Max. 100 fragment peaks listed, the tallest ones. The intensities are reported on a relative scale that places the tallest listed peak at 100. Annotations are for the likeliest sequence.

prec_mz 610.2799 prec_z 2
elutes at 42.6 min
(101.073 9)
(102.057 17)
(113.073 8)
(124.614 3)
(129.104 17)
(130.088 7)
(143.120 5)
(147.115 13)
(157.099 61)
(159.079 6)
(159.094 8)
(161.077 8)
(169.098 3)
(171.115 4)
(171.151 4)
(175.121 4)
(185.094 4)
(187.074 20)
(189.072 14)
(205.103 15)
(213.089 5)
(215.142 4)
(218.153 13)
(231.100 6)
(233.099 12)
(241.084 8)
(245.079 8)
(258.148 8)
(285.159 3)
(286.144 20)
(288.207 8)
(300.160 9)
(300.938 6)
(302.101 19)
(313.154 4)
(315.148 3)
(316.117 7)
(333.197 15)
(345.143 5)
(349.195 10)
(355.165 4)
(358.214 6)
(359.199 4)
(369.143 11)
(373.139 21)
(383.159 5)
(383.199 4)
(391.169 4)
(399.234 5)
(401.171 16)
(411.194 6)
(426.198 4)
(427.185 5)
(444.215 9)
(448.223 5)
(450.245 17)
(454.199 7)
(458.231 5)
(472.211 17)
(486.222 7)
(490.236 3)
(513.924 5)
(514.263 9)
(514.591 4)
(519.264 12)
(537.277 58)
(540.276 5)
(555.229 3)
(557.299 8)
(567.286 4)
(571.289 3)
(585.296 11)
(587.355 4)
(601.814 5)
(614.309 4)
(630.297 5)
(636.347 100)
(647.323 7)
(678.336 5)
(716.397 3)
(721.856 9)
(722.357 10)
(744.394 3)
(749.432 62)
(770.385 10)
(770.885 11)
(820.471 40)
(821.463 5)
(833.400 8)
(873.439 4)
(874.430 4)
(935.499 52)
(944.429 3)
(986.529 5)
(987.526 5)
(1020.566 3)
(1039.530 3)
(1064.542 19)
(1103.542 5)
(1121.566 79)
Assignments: 101.073 (imm. Q), 102.057 (a1), 129.104 (y1-H2O), 130.088 (y1-NH3), 147.115 (y1), 159.094 (imm. W), 231.100 (a2), 241.084 (b2-H2O), 333.197 (y2), 369.143 (b3-H2O), 448.223 (y3), 519.264 (y4), 555.229 (b4-H2O), 630.297 (y5-NH3), 647.323 (y5), 833.400 (y6)
First choice: EEQWQADWK, 90%
Formula: C55H74N14O18
Matched intensity: 13%
Bond coverage: 6 of 8
Protein match: Isoleucine--tRNA ligase (ileS, A0AAW9KAK8)
Species: Carnobacterium maltaromaticum
Further peaks fit a co-eluting peptide: VGEDAIVSTMAK [z=2] - 157.099 (b2), 218.153 (y2), 286.144 (b3), 349.195 (y3), 401.171 (b4), 450.245 (y4), 472.211 (b5), 537.277 (y5), 585.296 (b6), 636.347 (y6), 749.432 (y7), 820.471 (y8), 935.499 (y9), 1064.542 (y10), 1121.566 (y11)

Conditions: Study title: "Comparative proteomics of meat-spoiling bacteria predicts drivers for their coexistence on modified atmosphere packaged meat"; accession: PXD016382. The sample: material: bacterial cells; medium: meat simulation medium; time: exponential growth phase. The proteins were cleaved with trypsin. Mass spectrometer: Q Exactive HF-X. Fragmentation method: HCD.